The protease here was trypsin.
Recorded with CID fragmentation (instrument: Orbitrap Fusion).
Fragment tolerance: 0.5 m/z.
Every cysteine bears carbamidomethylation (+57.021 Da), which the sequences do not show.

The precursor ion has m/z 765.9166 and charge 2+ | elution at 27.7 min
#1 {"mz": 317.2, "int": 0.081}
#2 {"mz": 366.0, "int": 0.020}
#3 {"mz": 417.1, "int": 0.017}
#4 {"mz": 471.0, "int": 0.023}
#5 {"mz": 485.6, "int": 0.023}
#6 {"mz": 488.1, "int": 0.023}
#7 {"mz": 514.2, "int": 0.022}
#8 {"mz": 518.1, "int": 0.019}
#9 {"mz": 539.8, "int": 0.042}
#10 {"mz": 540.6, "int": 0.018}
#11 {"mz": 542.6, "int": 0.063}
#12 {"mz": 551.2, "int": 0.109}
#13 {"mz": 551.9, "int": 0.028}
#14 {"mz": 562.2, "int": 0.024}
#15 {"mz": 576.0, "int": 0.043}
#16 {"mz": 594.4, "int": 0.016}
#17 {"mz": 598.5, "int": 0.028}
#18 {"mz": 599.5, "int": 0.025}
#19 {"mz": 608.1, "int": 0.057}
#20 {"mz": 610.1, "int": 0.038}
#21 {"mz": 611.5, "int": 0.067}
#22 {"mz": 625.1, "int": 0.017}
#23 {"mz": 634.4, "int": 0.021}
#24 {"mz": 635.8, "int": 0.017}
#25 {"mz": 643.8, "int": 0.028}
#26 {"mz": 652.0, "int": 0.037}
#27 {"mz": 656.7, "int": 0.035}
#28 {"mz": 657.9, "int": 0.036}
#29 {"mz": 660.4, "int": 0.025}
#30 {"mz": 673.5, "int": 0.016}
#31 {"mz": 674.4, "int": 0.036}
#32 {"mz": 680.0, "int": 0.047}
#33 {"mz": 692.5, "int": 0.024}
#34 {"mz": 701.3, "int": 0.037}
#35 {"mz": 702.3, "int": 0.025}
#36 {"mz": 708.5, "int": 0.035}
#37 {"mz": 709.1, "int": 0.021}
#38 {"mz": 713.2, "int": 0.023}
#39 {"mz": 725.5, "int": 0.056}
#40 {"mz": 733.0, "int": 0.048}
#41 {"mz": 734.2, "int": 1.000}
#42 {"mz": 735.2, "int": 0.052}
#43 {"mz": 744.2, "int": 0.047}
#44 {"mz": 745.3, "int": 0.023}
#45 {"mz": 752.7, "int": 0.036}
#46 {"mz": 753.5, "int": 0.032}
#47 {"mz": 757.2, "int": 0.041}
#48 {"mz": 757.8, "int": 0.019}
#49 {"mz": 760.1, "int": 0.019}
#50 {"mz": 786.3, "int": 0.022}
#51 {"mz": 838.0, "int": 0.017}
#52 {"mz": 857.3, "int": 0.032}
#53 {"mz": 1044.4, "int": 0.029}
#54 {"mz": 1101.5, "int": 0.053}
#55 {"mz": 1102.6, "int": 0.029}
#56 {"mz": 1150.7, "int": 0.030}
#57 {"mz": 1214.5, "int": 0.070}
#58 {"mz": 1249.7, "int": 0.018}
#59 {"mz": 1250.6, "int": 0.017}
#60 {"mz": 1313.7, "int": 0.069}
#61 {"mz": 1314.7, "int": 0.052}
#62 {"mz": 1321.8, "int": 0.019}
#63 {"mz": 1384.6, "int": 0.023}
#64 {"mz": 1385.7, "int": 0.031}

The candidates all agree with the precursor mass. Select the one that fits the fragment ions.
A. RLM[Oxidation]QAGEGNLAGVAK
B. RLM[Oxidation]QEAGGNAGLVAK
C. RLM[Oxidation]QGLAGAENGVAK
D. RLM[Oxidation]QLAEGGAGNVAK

Answer: B
Ion matches (b and y): 8 for A, 14 for B, 10 for C and 11 for D.

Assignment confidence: 99%
Ions assigned: {"y3": 317.2, "b11^2": 551.2, "b5": 674.4, "b6": 745.3, "b10": 1044.4, "b11": 1101.5, "b11 iso1": 1102.6, "b12": 1214.5, "b13": 1313.7, "b13 iso1": 1314.7, "b14": 1384.6}